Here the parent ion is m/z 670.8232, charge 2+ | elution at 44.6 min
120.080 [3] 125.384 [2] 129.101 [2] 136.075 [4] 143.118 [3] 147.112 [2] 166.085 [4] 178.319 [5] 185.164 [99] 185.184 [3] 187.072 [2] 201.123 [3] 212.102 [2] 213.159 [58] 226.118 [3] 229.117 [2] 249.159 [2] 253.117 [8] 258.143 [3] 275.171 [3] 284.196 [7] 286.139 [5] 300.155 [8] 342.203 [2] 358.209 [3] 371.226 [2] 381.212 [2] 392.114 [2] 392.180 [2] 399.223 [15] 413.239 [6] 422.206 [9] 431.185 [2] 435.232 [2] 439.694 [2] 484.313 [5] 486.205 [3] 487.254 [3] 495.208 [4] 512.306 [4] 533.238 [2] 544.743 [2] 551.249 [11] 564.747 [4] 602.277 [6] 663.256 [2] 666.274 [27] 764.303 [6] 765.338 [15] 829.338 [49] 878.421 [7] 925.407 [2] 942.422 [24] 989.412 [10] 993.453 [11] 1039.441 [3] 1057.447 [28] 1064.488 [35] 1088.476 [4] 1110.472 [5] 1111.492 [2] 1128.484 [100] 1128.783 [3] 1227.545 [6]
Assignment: LVADLYDEM(+15.99)QK, confident, 99%
Modifications: oxidation on M9; Elemental formula: C58H93N13O21S; Theoretical neutral mass: 1339.6330 Da; Precursor mass error: -0.8 ppm; Share of listed intensity explained: 86%; Cleavages seen: 10 of 10; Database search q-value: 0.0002; Observed mass: 1339.632 Da; Order not shown by the fragments: none
Fragment matches:
- y1, 147.112
- y2, 275.171
- y3, 422.206
- y4, 551.249
- y5, 666.274
- y6, 829.338
- y7, 942.422
- y8, 1057.447
- y9, 1128.484
- y9²⁺, 564.747
- y10, 1227.545
- b2, 213.159
- b3, 284.196
- b4, 399.223
- b5, 512.306
- y1-H2O, 129.101
- y2-NH3, 258.143
- y3-CH4SO, 358.209
- y4-H2O, 533.238
- y5-CH4SO, 602.277
- y6-CH4SO, 765.338
- y7-CH4SO, 878.421
- y8-CH4SO, 993.453
- y8-H2O, 1039.441
- y9-CH4SO, 1064.488
- y9-H2O, 1110.472
- b4-H2O, 381.212
- a2, 185.164
- a4, 371.226
- a5, 484.313
- int AD, 187.072
- int DL-CO, 201.123
- int DL, 229.117
- int VAD, 286.139
- int ADL, 300.155
- int DEM(+15.99), 392.114
- int DLY, 392.180
- imm Y, 136.075

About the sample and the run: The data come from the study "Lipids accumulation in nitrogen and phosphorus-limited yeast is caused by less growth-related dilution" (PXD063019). Organisms in this study: Yarrowia lipolytica and Rhodotorula toruloides. The study tests whether lipid accumulation in nitrogen- or phosphorus-limited oleaginous yeasts comes from higher lipid biosynthetic flux or from less dilution by growth, using 13C-glucose tracing and quantitative proteomics in Rhodotorula toruloides and Yarrowia lipolytica. These runs are label-free, absolute-quantification proteomics of R. toruloides lysate spiked with the UPS2 standard and fractionated by reverse-phase HPLC. Sample details: strain: IFO0880; material: cells; method: label-free data-dependent acquisition, Orbitrap Fusion Lumos. Protein digestion was performed with trypsin. Fragmentation mode: HCD.